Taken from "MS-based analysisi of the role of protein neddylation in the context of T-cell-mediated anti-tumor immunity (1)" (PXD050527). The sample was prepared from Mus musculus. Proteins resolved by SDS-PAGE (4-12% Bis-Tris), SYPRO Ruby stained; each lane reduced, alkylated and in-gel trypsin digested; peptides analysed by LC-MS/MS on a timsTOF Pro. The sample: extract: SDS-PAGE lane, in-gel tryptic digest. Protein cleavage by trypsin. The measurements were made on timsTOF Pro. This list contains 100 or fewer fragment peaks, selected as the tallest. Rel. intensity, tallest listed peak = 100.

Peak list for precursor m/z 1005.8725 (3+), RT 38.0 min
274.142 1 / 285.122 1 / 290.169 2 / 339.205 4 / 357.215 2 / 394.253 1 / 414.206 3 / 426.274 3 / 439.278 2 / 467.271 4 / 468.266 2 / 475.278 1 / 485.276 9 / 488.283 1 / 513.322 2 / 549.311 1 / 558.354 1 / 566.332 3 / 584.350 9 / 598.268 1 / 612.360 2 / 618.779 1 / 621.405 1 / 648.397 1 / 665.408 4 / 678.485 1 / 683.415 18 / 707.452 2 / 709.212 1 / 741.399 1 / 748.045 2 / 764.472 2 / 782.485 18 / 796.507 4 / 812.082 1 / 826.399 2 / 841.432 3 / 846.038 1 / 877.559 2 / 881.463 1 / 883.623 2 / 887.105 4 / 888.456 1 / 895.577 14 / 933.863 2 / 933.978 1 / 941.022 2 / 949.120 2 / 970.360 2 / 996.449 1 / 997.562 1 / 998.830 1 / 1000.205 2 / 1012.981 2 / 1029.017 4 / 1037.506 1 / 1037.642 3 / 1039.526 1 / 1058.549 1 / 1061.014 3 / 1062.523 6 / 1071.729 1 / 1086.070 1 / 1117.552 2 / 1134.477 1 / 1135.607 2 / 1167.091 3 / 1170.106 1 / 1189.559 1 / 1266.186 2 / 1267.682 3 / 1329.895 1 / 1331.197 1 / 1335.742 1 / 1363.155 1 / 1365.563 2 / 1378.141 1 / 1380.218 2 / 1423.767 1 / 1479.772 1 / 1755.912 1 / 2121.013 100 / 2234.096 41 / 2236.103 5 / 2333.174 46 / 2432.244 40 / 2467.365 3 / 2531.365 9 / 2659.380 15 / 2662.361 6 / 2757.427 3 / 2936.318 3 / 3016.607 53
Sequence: VASVQVVVIPC[+57.0215]GITNALSEEDREALM[+15.9949]AK [90%]
Modified residues: carbamidomethylation on C11 and oxidation on M26
Elemental formula: C128H219N35O44S2
Calculated mass: 3014.5417 Da
Error: +17.9 ppm
Share of listed intensity explained: 65%
Cleavages seen: 7 of 27
Source protein: Bifunctional glutamate/proline--tRNA ligase (Eprs1, Q8CGC7)
Position in protein: 1299-1326
Protein's organism: Mus musculus
Precursor neutral mass: 3014.596 Da
Fragment annotation:
y5 549.311
y19 2121.013
y19(2+) 1061.014
y20 +I 2234.096
y20(2+) 1117.552
y21 +V 2333.174
y21(2+) 1167.091
y22 +V 2432.244
y24 +QV 2659.380
b4 357.215
b5 +Q 485.276
b6 +V 584.350
b7 +V 683.415
b8 +V 782.485
b9 +I 895.577
y10-H2O 1189.559
y19-CH4SO(2+) 1029.017
b4-H2O 339.205
b5-H2O 467.271
b6-H2O 566.332
b7-H2O 665.408
b8-H2O 764.472
b9-H2O 877.559
internal VQVV 426.274